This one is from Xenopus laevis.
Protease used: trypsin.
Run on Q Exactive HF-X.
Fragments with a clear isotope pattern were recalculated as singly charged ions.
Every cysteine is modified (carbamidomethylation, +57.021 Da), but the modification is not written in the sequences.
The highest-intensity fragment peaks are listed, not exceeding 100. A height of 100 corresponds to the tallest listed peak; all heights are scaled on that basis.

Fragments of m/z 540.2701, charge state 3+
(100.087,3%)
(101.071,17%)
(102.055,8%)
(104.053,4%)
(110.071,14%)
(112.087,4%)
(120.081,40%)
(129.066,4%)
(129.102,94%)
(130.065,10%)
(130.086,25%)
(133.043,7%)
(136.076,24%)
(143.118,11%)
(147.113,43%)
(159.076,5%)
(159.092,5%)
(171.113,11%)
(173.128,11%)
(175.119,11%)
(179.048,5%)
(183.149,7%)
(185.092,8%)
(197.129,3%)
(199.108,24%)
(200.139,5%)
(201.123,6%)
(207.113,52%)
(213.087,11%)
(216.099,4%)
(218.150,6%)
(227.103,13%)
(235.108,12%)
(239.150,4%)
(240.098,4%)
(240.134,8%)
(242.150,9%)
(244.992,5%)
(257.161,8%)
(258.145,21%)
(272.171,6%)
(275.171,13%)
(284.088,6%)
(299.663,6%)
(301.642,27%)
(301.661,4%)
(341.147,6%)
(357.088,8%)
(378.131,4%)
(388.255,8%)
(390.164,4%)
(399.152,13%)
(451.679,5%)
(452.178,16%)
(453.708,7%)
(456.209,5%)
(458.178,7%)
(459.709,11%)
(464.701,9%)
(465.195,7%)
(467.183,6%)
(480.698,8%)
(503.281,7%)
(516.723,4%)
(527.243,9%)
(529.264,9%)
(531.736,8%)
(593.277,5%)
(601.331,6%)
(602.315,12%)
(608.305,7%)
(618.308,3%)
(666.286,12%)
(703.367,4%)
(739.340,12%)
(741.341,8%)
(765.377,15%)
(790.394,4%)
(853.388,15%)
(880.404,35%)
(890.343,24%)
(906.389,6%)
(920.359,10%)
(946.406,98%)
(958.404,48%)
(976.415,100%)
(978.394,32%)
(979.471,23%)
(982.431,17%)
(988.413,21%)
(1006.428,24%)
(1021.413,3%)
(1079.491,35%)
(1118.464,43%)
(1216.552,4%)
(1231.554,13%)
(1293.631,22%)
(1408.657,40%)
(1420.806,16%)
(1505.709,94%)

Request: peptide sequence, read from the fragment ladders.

Precursor m/z = 540.2701, charge = 3+, neutral mass = 1617.788 Da.

We read the y series from the C-terminus, starting from water plus a proton (19.018):
y1 147.113: +128.095 = K
y2 275.171: +128.058 = Q
y3 388.255: +113.084 = L/I
y4 503.281: +115.026 = D
y5 618.308: +115.027 = D
y6 765.377: +147.069 = F
y7 880.404: +115.027 = D
y8 979.471: +99.067 = V
y ion 1293.631: +314.160 = possibly K + W
y ion 1408.657: +115.026 = D
y ion 1505.709: +97.052 = P
MH+ - last y ion: 113.09 = L/I

What the steps support is LPD<gap 314.160>VDFDDLQK; they leave the rest open. L = Leu or Ile.

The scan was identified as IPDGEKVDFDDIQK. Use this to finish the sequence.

GEK accounts for the 314.160 gap (calc. 314.159).
Peptide mass: 1617.789 Da (calculated).

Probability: 99%
Fragment assignments: [(147.113, "y1"), (275.171, "y2"), (388.255, "y3"), (503.281, "y4"), (618.308, "y5"), (765.377, "y6"), (880.404, "y7"), (979.471, "y8"), (1293.631, "y11"), (1408.657, "y12"), (1505.709, "y13"), (1231.554, "b11"), (129.102, "y1-H2O"), (130.086, "y1-NH3"), (257.161, "y2-H2O"), (258.145, "y2-NH3"), (183.149, "a2"), (378.131, "internal DFD"), (399.152, "internal PDGE"), (527.243, "internal PDGEK"), (101.071, "Imm-Q"), (102.055, "Imm-E"), (120.081, "Imm-F")]